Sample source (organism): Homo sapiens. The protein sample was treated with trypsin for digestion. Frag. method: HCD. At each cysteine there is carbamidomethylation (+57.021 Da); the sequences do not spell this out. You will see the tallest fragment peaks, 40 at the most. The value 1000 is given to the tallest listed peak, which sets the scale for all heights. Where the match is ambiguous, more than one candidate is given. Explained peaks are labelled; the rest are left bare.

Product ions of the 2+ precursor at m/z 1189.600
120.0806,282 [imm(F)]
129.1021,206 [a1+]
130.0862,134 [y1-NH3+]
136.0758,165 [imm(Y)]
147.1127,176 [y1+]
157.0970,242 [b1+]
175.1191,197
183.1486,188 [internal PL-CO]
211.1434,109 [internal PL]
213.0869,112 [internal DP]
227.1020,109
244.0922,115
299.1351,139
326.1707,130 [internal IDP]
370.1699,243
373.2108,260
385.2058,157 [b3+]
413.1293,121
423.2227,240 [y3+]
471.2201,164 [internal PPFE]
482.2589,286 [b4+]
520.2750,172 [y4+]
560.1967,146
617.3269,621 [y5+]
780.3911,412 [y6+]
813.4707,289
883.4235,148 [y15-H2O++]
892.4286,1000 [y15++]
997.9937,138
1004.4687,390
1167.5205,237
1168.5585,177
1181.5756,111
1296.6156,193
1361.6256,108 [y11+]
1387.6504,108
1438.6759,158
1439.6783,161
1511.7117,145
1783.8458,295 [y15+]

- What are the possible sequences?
  [Carbamyl]-IIDPLPPIDHSEIDYPPFEK, probability 0.99